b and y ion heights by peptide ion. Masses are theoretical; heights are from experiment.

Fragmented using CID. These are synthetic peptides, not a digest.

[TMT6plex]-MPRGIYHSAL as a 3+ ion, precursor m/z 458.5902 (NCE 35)
203.14	9	y2
290.17	6	y3
307.69	9	b3^2+
336.20	3	b4^2+
361.21	3	b1
392.74	9	b5^2+
427.23	3	y4
474.27	26	b6^2+
542.80	100	b7^2+
586.32	43	b8^2+
590.29	17	y5
614.36	26	b3
621.83	60	b9^2+

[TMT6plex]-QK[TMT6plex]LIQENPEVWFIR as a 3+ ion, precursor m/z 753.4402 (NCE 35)
288.20	3	y2
358.23	32	b1
414.79	58	b3^2+
435.27	9	y3
471.33	59	b4^2+
473.76	7	y7^2+
530.78	3	y8^2+
535.36	50	b5^2+
595.30	1	y9^2+
599.88	87	b6^2+
621.35	22	y4
656.90	100	b7^2+
659.33	8	y10^2+
705.43	9	b8^2+
715.49	13	b2
720.42	38	y5
769.95	58	b9^2+
772.42	3	y12^2+
819.48	58	b10^2+
828.57	9	b3
849.46	9	y6
912.52	14	b11^2+
941.65	14	b4
946.51	79	y7
951.05	20	y13^2+
986.06	22	b12^2+
1042.60	28	b13^2+
1060.56	29	y8
1069.71	4	b5
1189.60	17	y9
1198.76	7	b6
1312.80	8	b7
1317.66	21	y10
1430.74	8	y11
1543.83	3	y12

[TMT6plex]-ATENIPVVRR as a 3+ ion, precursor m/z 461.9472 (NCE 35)
175.12	12	y1
301.21	3	b1
313.71	100	y5^2+
331.22	2	y2
370.25	7	y6^2+
402.26	6	b2
427.27	25	y7^2+
430.29	9	y3
529.36	8	y4
531.30	22	b3
542.32	4	y9^2+
605.36	36	b9^2+
626.41	65	y5
645.34	86	b4
758.42	31	b5

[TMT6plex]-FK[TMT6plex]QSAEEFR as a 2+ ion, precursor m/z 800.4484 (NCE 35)
322.19	66	y2
377.24	5	b1
433.70	3	y7^2+
451.23	25	y3
475.30	8	b4^2+
510.82	7	b5^2+
575.34	29	b6^2+
580.27	6	y4
612.33	10	y8^2+
639.86	57	b7^2+
651.31	8	y5
713.39	50	b8^2+
734.50	20	b2
738.34	15	y6
862.56	14	b3
866.40	14	y7
949.59	6	b4
1020.62	11	b5
1149.67	54	b6
1223.66	17	y8
1278.71	100	b7
1425.78	27	b8

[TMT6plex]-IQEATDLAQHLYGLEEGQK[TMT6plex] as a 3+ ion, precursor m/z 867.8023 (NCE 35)
343.25	3	b1
376.28	17	y1
471.31	3	b2
504.33	5	y2
561.36	26	y3
600.36	7	b3
633.35	3	y9^2+
668.86	100	b10^2+
671.39	7	b4
690.40	31	y4
701.88	23	y10^2+
725.40	89	b11^2+
765.91	1	y11^2+
772.44	5	b5
801.43	13	y12^2+
806.93	71	b12^2+
819.44	40	y5
835.44	49	b13^2+
857.97	12	y13^2+
887.47	34	b6
891.98	20	b14^2+
915.48	5	y14^2+
932.53	14	y6
956.50	34	b15^2+
966.01	13	y15^2+
989.55	62	y7
1000.55	11	b7
1001.53	8	y16^2+
1021.03	29	b16^2+
1049.54	9	b17^2+
1066.05	2	y17^2+
1071.59	19	b8
1113.57	17	b18^2+
1130.08	4	y18^2+
1152.61	68	y8
1199.65	43	b9
1265.69	18	y9
1336.71	2	b10
1402.75	4	y10
1449.79	2	b11

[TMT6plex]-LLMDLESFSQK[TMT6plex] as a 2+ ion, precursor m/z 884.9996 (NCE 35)
343.25	20	b1
376.28	12	y1
456.34	24	b2
504.33	6	y2
587.38	14	b3
591.37	19	y3
702.41	100	b4
738.43	14	y4
815.49	17	b5
825.47	47	y5
944.53	37	b6
954.51	25	y6
1031.56	14	b7
1067.59	88	y7
1178.63	5	b8
1182.62	32	y8
1265.66	6	b9
1313.66	32	y9
1393.72	6	b10
1426.74	30	y10

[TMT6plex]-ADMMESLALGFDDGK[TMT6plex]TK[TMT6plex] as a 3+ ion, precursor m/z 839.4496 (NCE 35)
301.21	3	b1
376.28	11	y1
416.23	24	b2
446.31	100	y4^2+
477.32	9	y2
503.82	48	y5^2+
547.27	10	b3
561.33	5	y6^2+
634.87	6	y7^2+
663.38	25	y8^2+
678.32	12	b4
719.92	15	y9^2+
755.44	12	y10^2+
807.36	25	b5
811.98	11	y11^2+
855.50	16	y12^2+
891.60	17	y4
894.39	15	b6
920.02	10	y13^2+
985.54	11	y14^2+
1006.63	11	y5
1007.47	17	b7
1020.51	13	b15^2+
1051.06	41	y15^2+
1071.04	5	b16^2+
1078.51	27	b8
1108.57	9	y16^2+
1121.66	10	y6
1191.60	13	b9
1248.62	6	b10
1268.73	5	y7
1325.75	15	y8
1395.68	3	b11
1438.83	5	y9
1509.87	3	y10
1510.71	13	b12
1625.74	19	b13